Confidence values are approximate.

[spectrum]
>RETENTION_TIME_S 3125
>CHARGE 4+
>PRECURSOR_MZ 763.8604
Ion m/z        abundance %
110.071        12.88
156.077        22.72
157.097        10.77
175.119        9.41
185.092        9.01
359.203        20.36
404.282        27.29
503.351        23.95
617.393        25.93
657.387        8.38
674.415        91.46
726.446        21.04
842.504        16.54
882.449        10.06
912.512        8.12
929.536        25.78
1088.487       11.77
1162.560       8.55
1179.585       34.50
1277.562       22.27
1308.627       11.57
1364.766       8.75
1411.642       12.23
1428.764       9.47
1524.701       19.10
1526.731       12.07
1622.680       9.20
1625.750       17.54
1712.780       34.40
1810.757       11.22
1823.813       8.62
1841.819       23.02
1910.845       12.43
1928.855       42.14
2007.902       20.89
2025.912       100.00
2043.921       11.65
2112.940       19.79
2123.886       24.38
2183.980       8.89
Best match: [TMTpro]-VVNGPASPSESTSEEPGSQPERS[Phospho]PSR
Confidence: high
Not ruled out: [TMTpro]-VVNGPASPSESTSEEPGS[Phospho]QPERSPSR - very low
Too few site-determining ions to place the modification firmly.
Formula: C116[13C]7H200N35[15N]2O51P | Monoisotopic mass: 3051.4107 Da | Precursor mass error: +0.6 ppm | Intensity explained: 78% | Cleavages seen: 11 of 25 | Measured neutral mass: 3051.412 Da | Order not shown by the fragments: P5-A6, P8-E10, S11-T12, S13-E15, P16-S23, P24-S25
Matched peaks (first sequence):
y1: 175.119
y3: 359.203
y11: 1277.562
y14: 1622.680
y16: 1810.757
y19: 2123.886
b1: 404.282
b2: 503.351
b3: 617.393
b4: 674.415
b6: 842.504
b7: 929.536
y11-98: 1179.585
y12-98: 1308.627
y14-98: 1524.701
y15-98: 1625.750
y16-98: 1712.780
y17-98: 1841.819
y18-98: 1928.855
y19-98: 2025.912
y20-98: 2112.940
y21-98: 2183.980
b4-17: 657.387
b7-17: 912.512
internal SP-28: 157.097
internal SP: 185.092

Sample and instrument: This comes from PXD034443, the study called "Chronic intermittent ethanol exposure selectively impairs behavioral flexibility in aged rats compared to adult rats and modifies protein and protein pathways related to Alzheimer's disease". Sample source (organism): Rattus norvegicus. Conditions of this sample: material: hippocampus; time: aged (70 weeks old at start); extract: phosphopeptide enrichment; tmt mix: ethanol gavage and water gavage rats; fraction: 4. Proteins were cut into peptides with trypsin. Spectrometer: Q Exactive HF.